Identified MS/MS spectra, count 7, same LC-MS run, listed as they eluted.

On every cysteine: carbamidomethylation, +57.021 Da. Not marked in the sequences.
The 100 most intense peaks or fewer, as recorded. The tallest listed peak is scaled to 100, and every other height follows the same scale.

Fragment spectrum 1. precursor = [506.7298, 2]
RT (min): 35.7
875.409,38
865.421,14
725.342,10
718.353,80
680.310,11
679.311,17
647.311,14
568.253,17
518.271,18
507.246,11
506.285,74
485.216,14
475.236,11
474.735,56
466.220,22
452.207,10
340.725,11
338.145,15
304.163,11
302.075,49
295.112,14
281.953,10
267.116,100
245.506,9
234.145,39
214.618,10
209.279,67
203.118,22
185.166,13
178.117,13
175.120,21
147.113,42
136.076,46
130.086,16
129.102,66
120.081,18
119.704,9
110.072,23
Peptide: M(ox)FAEHFSK, 99%
Mass error: -3.3 ppm | Species: Liquorilactobacillus hordei | Precursor neutral mass: 1011.445 Da
What each peak is: y1+ = 147.11, y2+ = 234.15, y4+ = 518.27, y5+ = 647.31, y6+ = 718.35, y7+ = 865.42, b2+ = 295.11, y1-H2O+ = 129.10, y1-NH3+ = 130.09, b5-CH4SO+ = 568.25, a2+ = 267.12, parent-CH4SO++ = 474.74, internal AEH = 338.15, internal FAEH = 485.22, immonium H = 110.07, immonium F = 120.08, parent-CH4SO++ isotope = 475.24

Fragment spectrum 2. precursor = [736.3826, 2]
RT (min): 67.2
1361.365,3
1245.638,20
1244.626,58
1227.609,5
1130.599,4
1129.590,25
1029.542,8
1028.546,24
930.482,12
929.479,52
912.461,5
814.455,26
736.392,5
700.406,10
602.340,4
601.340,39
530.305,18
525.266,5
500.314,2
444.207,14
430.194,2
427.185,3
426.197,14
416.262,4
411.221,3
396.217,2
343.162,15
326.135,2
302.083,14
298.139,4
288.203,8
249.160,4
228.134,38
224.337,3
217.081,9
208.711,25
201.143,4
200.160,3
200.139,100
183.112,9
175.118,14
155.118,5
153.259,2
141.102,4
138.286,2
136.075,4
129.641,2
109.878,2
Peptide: NIDTVDNVANQIR, 90%
Mass error: +5.4 ppm | Species: Liquorilactobacillus hordei | Precursor neutral mass: 1470.751 Da
What each peak is: y1+ = 175.12, y2+ = 288.20, y3+ = 416.26, y4+ = 530.31, y5+ = 601.34, y6+ = 700.41, y7+ = 814.46, y8+ = 929.48, y9+ = 1028.55, y10+ = 1129.59, y11+ = 1244.63, b2+ = 228.13, b3+ = 343.16, b4+ = 444.21, y8-NH3+ = 912.46, y11-NH3+ = 1227.61, b3-NH3+ = 326.14, b4-H2O+ = 426.20, b4-NH3+ = 427.19, b5-H2O+ = 525.27, a2+ = 200.14, internal DT = 217.08, internal TVDN = 430.19, a2+ isotope = 201.14, y5+ isotope = 602.34, y8+ isotope = 930.48, y9+ isotope = 1029.54, y10+ isotope = 1130.60, y11+ isotope = 1245.64

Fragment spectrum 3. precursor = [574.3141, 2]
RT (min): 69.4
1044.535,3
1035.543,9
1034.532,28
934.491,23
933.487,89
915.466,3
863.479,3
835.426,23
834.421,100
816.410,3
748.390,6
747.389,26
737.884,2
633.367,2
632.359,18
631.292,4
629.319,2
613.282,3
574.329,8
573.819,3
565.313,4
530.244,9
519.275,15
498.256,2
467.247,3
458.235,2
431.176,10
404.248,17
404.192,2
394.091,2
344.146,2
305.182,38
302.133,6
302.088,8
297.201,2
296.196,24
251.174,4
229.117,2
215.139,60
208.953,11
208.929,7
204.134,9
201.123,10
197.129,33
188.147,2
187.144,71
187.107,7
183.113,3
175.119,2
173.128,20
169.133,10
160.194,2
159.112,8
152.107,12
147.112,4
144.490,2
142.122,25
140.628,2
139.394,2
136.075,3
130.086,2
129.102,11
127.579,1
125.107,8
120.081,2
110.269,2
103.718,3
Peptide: LTVSDLDVTGK, 99%
Mass error: +0.4 ppm | Species: Liquorilactobacillus hordei | Precursor neutral mass: 1146.614 Da
What each peak is: y1+ = 147.11, y2+ = 204.13, y3+ = 305.18, y4+ = 404.25, y5+ = 519.28, y6+ = 632.36, y7+ = 747.39, y8+ = 834.42, y9+ = 933.49, y9++ = 467.25, y10+ = 1034.53, b2+ = 215.14, y1-H2O+ = 129.10, y1-NH3+ = 130.09, y2-NH3+ = 187.11, y8-H2O+ = 816.41, y9-H2O+ = 915.47, b2-H2O+ = 197.13, b3-H2O+ = 296.20, b5-H2O+ = 498.26, a2+ = 187.14, parent-H2O++ = 565.31, internal TV-CO = 173.13, internal TV-H2O = 183.11, internal TV = 201.12, internal DL = 229.12, internal VSD = 302.13, internal DLD = 344.15, internal SDLD = 431.18, a2+ isotope = 188.15, b3-H2O+ isotope = 297.20, y6+ isotope = 633.37, y7+ isotope = 748.39, y8+ isotope = 835.43, y9+ isotope = 934.49, y10+ isotope = 1035.54

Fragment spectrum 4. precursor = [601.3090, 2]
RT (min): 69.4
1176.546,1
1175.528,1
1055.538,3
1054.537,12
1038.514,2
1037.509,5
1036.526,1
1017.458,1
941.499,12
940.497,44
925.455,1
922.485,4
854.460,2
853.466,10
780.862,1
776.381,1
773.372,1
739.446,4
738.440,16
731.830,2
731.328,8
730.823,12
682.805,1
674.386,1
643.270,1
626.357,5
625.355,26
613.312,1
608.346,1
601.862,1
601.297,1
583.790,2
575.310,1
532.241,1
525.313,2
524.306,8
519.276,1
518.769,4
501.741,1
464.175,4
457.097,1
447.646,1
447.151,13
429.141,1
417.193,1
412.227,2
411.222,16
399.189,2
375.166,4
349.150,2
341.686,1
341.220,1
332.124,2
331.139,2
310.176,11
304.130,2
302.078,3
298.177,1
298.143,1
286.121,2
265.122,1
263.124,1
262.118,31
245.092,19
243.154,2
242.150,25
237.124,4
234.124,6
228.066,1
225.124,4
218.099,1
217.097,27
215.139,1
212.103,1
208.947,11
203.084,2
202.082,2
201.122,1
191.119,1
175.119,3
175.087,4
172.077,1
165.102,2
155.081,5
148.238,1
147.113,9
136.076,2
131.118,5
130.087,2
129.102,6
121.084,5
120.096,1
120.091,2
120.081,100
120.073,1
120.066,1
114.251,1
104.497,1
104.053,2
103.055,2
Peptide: FNSDITLTYK, 99%
Mass error: +0.7 ppm | Precursor neutral mass: 1200.603 Da
What each peak is: y1+ = 147.11, y2+ = 310.18, y3+ = 411.22, y4+ = 524.31, y5+ = 625.36, y6+ = 738.44, y7+ = 853.47, y8+ = 940.50, y9+ = 1054.54, b2+ = 262.12, b3+ = 349.15, b4+ = 464.18, y1-H2O+ = 129.10, y1-NH3+ = 130.09, y8-H2O+ = 922.49, y9-H2O+ = 1036.53, y9-H2O++ = 518.77, b2-NH3+ = 245.09, b3-H2O+ = 331.14, b3-NH3+ = 332.12, b4-NH3+ = 447.15, a2+ = 234.12, internal NS = 202.08, internal IT = 215.14, immonium F = 120.08, immonium Y = 136.08, immonium F isotope = 121.08, b2+ isotope = 263.12, y3+ isotope = 412.23, y4+ isotope = 525.31, y5+ isotope = 626.36, y6+ isotope = 739.45, y8+ isotope = 941.50, y9+ isotope = 1055.54

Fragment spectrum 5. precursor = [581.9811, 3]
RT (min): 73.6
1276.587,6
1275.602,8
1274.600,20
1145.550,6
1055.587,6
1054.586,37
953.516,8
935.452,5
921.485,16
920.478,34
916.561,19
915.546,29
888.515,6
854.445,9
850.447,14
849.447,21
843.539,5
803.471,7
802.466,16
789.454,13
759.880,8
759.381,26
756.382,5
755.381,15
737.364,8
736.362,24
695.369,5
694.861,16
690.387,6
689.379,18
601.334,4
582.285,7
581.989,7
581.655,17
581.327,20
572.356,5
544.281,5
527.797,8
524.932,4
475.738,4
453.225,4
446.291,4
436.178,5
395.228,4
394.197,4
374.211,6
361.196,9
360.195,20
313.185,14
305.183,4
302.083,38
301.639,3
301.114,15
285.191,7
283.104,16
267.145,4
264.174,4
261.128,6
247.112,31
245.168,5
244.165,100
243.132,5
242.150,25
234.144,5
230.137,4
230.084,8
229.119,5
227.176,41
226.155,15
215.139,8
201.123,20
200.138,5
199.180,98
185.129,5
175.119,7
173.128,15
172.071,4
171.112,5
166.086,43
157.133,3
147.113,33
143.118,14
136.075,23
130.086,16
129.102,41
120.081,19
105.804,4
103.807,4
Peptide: LLEGNYPDTDRLIPK, 90%
Mass error: +0.7 ppm | Species: Liquorilactobacillus hordei | Precursor neutral mass: 1742.921 Da
What each peak is: y1+ = 147.11, y2+ = 244.17, y9+ = 1054.59, y9++ = 527.80, y12++ = 694.86, y13++ = 759.38, b2+ = 227.18, b11+ = 1274.60, y1-H2O+ = 129.10, y1-NH3+ = 130.09, y2-H2O+ = 226.16, b4-H2O+ = 395.23, a2+ = 199.18, internal EGN-H2O = 283.10, internal EGN = 301.11, immonium Y = 136.08, y2+ isotope = 245.17, y12++ isotope = 695.37, y13++ isotope = 759.88, y9+ isotope = 1055.59, b11+ isotope = 1275.60

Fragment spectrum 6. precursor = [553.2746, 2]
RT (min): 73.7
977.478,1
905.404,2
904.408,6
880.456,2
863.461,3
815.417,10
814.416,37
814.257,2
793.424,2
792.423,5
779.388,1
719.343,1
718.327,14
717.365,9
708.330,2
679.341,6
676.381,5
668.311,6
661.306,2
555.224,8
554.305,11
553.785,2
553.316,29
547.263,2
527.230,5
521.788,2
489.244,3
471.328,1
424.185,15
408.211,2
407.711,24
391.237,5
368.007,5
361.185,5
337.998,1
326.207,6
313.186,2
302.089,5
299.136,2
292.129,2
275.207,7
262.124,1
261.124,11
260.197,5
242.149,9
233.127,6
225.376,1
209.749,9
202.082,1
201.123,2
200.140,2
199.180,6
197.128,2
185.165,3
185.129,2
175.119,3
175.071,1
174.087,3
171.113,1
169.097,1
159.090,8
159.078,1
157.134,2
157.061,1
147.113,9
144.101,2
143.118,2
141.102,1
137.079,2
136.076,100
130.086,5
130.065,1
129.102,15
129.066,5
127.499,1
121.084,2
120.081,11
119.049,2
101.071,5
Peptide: GAYPYYMLK, 99%
Mass error: +2.9 ppm | Precursor neutral mass: 1104.535 Da
What each peak is: y1+ = 147.11, y2+ = 260.20, y3+ = 391.24, y5+ = 717.37, y6+ = 814.42, y6++ = 407.71, y7+ = 977.48, y7++ = 489.24, b2+ = 129.07, b3+ = 292.13, y1-H2O+ = 129.10, y1-NH3+ = 130.09, a2+ = 101.07, internal YP-CO = 233.13, internal YP = 261.12, internal YPY = 424.19, internal PYYM = 555.22, internal PYYML = 668.31, immonium Y = 136.08, immonium Y isotope = 137.08, y6++ isotope = 408.21, y6+ isotope = 815.42

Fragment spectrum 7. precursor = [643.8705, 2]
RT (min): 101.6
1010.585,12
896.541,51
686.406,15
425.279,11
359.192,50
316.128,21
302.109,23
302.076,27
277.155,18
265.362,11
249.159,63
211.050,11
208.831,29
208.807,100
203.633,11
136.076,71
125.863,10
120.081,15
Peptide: IYNPLTLIPDK, 90%
Mass error: -1.4 ppm | Species: Liquorilactobacillus hordei | Precursor neutral mass: 1285.726 Da
What each peak is: y3+ = 359.19, y6+ = 686.41, y8+ = 896.54, y9+ = 1010.59, b2+ = 277.16, a2+ = 249.16, immonium Y = 136.08

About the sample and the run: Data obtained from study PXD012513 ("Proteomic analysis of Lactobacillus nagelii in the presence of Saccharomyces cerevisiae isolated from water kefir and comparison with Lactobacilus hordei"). Protease for the digest: trypsin. Fragmentation was carried out by HCD, with Q Exactive HF as the instrument.